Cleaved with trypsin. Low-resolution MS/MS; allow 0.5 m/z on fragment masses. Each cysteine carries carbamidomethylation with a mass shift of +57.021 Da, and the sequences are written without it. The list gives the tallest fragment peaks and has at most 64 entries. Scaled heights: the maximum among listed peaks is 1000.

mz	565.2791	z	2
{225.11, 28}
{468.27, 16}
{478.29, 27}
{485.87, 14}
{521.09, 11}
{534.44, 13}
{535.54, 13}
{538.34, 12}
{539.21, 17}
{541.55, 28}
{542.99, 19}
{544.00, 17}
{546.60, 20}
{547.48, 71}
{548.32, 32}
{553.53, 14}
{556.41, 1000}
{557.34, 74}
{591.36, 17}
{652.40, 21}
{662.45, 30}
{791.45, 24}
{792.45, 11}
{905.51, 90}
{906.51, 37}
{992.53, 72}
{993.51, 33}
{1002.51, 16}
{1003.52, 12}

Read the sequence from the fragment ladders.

A precursor at m/z 565.2791 with charge 2+ means a neutral mass of 1128.544 Da.

Stepping through the y ions from the C-terminus, beginning from water plus a proton (19.018):
y 478.29: +459.27 = an unassigned stretch
y 662.45: +184.16 = possibly A + L/I, or P + S
y 791.45: +129.00 = E
y 905.51: +114.06 = N
y 992.53: +87.02 = S
Step from the last y ion to MH+: 137.02 = H

Take a proton (1.007) as the start and read the b series from the N-terminus:
b2 225.11: +224.10 = possibly H + S
b 539.21: +314.10 = possibly K/Q + W
b 652.40: +113.19 = L/I
Spacing between the final b ion and MH+ minus water: 459.14 = an unassigned stretch

Given the precursor mass, the b ion at 539.21 and the y ion at 662.45 break bonds that are 71.10 apart: A

The steps fix HSNEAL<gap 459.27>, where a mass stands for residues that they leave open. Read L as L or I.

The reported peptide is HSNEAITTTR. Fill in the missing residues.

459.27 = TTTR (calculated 459.244)
The whole peptide comes to 1128.552 Da, against 1128.544 measured.

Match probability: 90%
Identified fragments: 478.29: y4; 662.45: y6; 791.45: y7; 905.51: y8; 992.53: y9; 225.11: b2; 539.21: b5; 652.40: b6; 556.41: precursor-H2O++; 792.45: y7 isotope; 906.51: y8 isotope; 993.51: y9 isotope